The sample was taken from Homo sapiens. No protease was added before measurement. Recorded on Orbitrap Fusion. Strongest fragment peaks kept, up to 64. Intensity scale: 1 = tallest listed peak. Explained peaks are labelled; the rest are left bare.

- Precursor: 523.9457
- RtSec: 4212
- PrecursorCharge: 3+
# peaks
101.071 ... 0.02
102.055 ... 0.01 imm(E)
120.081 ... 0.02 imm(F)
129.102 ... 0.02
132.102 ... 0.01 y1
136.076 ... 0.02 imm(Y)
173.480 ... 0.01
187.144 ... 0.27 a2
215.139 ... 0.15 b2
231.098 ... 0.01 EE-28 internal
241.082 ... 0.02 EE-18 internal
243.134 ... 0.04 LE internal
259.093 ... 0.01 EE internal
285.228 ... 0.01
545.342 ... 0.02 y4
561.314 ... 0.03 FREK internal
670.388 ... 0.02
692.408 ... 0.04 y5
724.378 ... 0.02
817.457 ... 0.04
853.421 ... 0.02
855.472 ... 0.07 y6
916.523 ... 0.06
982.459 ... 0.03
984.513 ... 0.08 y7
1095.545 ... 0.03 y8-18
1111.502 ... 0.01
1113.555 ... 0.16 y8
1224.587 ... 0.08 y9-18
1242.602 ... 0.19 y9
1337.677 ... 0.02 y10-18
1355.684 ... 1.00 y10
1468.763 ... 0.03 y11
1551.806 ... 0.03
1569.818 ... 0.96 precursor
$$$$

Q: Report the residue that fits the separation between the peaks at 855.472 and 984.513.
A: Subtraction gives 129.041, which matches the residue mass of glutamate (E) (129.043).

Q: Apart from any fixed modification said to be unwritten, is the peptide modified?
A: No, none to report.

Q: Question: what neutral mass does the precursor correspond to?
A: Result 1568.815 Da; calc: (m/z − 1.00728) × 3.

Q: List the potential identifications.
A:
* TLLEEEYFREKL | almost certain

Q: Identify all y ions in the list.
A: y1, y4, y5, y6, y7, y8, y9, y10 and y11.